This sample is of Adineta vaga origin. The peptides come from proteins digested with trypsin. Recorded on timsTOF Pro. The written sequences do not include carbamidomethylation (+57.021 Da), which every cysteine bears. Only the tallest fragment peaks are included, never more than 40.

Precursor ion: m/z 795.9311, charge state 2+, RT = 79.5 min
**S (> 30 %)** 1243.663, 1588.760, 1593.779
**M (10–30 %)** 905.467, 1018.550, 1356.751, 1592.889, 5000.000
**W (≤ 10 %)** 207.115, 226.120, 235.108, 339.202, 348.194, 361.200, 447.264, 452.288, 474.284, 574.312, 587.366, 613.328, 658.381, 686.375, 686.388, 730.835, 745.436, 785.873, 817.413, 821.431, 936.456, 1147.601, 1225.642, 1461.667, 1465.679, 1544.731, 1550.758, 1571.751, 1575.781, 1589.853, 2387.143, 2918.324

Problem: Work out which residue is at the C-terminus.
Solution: Arginine, written R.

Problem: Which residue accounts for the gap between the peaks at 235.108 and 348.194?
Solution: The peaks are 113.086 apart, matching leucine or isoleucine (L/I) with residue mass 113.084.

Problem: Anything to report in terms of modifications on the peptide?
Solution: None to report.

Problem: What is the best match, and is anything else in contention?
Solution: AYLPQICGTILWR (99%)

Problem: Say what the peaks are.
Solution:
- a2, 207.12
- int PQ, 226.12
- b2, 235.11
- int LPQ, 339.20
- b3, 348.19
- y2, 361.20
- int LPQI, 452.29
- y3, 474.28
- y4, 587.37
- y10-H2O(2+), 613.33
- b6, 686.39
- y6, 745.44
- y7, 905.47
- y8, 1018.55
- y10-H2O, 1225.64
- y10, 1243.66
- y11, 1356.75